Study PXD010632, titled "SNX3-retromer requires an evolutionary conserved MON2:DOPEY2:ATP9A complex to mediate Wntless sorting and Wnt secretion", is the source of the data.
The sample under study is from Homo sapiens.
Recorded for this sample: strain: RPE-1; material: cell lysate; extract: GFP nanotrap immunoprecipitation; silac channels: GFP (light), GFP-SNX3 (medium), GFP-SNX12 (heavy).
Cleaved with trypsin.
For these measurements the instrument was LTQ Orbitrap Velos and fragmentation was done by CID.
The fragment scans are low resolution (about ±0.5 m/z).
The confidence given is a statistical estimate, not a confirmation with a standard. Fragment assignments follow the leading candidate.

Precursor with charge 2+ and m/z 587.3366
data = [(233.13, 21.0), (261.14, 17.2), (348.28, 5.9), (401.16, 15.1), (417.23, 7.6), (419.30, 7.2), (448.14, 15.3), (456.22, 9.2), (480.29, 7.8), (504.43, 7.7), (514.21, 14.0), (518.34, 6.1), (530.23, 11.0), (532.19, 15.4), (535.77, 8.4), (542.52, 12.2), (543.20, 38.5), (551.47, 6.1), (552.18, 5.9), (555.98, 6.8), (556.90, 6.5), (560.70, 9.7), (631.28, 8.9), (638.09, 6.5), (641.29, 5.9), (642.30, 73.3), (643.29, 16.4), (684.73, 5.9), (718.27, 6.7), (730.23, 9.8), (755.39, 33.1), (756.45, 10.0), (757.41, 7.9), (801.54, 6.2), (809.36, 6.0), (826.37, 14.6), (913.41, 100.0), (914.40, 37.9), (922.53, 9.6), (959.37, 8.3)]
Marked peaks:
456.22,y4
543.20,y5
642.30,y6
755.39,y7
826.37,y8
913.41,y9
261.14,b2
348.28,b3
419.30,b4
532.19,b5
631.28,b6
718.27,b7
809.36,y8-NH3
448.14,y9-H2O++
401.16,b4-H2O
514.21,b5-H2O
233.13,a2
643.29,y6 isotope
756.45,y7 isotope
914.40,y9 isotope
Candidates, best first:
- FLSAIVSSVDK[Label:13C(6)15N(2)] - 99%
Modified residues: a heavy SILAC label on K11; Chemical formula: C47[13C]6H88N10[15N]2O17; Precursor mass error: +4.6 ppm; Share of listed intensity explained: 75%; Bond coverage: 6 of 10; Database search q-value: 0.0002; From protein: Ras GTPase-activating-like protein IQGAP1 (IQGAP1, P46940); Taxon: Homo sapiens; Residues whose order the peaks leave open: F1-L2, S8-K11